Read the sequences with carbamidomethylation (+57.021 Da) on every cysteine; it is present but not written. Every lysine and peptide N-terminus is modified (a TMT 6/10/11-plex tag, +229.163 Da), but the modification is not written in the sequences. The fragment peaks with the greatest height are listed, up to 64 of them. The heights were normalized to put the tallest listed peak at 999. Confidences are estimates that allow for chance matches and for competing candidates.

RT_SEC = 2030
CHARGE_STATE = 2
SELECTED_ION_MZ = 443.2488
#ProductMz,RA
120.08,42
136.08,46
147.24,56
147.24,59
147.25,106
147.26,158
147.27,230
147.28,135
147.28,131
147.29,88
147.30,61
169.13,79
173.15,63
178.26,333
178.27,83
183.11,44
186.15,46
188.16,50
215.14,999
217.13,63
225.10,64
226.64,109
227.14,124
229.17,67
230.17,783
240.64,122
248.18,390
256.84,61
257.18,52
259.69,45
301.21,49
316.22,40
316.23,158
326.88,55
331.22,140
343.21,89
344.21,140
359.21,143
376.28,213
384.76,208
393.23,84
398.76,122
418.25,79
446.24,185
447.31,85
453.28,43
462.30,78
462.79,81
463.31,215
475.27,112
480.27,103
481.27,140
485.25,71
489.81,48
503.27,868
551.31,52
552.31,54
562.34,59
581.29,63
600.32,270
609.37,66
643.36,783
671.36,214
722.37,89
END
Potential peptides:
- ESGPAPV - 95%
Modified residues: only the fixed ones; Chemical formula: C36[13C]4H65N8[15N]O13; Error: +2.7 ppm; Share of listed intensity explained: 47%; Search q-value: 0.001; Observed mass: 884.483 Da
Annotation: 215.14 y(2); 359.21 b(1); 446.24 b(2); 503.27 b(3); 600.32 b(4); 671.36 b(5); 485.25 b(3)-H2O; 331.22 a(1); 418.25 a(2); 475.27 a(3); 643.36 a(5); 230.17 tag ion

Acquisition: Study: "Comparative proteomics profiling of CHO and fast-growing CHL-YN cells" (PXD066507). Sample organism: Cricetulus griseus. Experimental condition: tmt channels: CHO-K1-IgG cells, CHL-YN-IgG cells, lung tissue (triplicates); fraction: 12. The sample was digested using trypsin. The peptide ions were fragmented by HCD; the mass spectrometer was Orbitrap Fusion Lumos.